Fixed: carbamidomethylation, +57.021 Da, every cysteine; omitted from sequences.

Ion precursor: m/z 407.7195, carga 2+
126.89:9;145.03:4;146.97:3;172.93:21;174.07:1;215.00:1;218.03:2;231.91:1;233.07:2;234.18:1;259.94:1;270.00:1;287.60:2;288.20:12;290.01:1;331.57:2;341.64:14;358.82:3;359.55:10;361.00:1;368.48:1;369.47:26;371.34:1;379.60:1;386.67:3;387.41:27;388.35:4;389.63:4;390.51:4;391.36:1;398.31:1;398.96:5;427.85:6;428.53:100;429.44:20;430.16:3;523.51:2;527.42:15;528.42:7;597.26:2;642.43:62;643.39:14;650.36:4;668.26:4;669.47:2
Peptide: GDDVPLAK, probability 0.99
PTMs: none
Elemental formula: C35H59N9O13
Calculated mass: 813.4232 Da
Precursor mass error: +1.5 ppm
Share of listed intensity explained: 64%
Cleavages seen: 4 of 7
From protein: Htaa domain-containing protein (SLIV_26370, A0ABM5R7F8)
Position in protein: 147-154
Precursor neutral mass: 813.424 Da
Matched peaks: 145.03 = a2 | 146.97 = y1 | 172.93 = b2 | 288.20 = b3 | 428.53 = y4 | 429.44 = y4 isotope | 527.42 = y5 | 528.42 = y5 isotope | 642.43 = y6 | 643.39 = y6 isotope | 650.36 = b7-H2O | 668.26 = b7

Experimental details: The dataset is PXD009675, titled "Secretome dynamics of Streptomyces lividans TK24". organism=Streptomyces lividans TK24. The study follows how the secreted proteome of Streptomyces lividans TK24 changes with growth medium and growth phase. Cultures were grown in minimal medium, minimal medium with casamino acids, nutrient broth or phage medium. Culture supernatants were sampled in mid-log, late-log and stationary phase, with biological replicates. Experimental condition: strain: TK24; material: culture supernatant (secretome); medium: minimal medium; time: late-log exponential phase; method: in-solution digestion. The digest was prepared with trypsin. Fragmentation mode: CID. Fragment m/z values are accurate only to about 0.5.